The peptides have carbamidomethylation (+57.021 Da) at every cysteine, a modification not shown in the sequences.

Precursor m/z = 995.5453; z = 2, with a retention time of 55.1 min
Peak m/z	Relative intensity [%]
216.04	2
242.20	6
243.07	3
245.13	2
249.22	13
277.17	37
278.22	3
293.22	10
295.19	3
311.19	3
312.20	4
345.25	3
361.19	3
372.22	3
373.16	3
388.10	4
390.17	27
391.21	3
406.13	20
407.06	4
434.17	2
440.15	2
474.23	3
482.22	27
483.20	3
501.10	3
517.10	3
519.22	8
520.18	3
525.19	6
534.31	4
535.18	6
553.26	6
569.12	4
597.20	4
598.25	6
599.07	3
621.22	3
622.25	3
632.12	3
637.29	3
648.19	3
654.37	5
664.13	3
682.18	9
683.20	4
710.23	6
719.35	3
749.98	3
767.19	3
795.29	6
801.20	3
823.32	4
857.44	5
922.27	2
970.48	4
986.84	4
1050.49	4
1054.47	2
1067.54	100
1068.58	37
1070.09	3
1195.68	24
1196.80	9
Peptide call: FELYELKPFIIDAVHR
Probability correct: 99%
Not ruled out: n/a
Chemical formula: C96H144N22O24; Calculated monoisotopic mass: 1989.0724 Da; Precursor mass error: +1.8 ppm; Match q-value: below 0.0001; Organism: Bacillus subtilis; Neutral mass: 1989.076 Da; Stretches of unproven order: F1-E2, A13-V14, H15-R16
Marked peaks: y(2) +HR 312.20; y(4) +AV 482.22; y(5) +D 597.20; y(7) +II 823.32; y(8) +F 970.48; y(9) +P 1067.54; y(9) 2+ 534.31; y(10) +K 1195.68; y(10) 2+ 598.25; y(12) 2+ +EL 719.35; y(14) 2+ +LY 857.44; b(2) +FE 277.17; b(3) +L 390.17; b(4) +Y 553.26; b(5) +E 682.18; b(6) +L 795.29; y(2)-NH3 295.19; y(9)-NH3 1050.49; b(3)-H2O 372.22; b(4)-H2O 535.18; a(2) 249.22; b(3) isotope 391.21; y(4) isotope 483.20; b(5) isotope 683.20; y(9) isotope 1068.58; y(10) isotope 1196.80

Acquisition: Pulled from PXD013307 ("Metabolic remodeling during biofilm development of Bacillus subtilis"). The sample was obtained from Bacillus subtilis subsp. subtilis NCIB 3610 = ATCC 6051 = DSM 10. Enzymatic digestion was performed using trypsin. These are HCD spectra. Fragment tolerance: 0.5 m/z.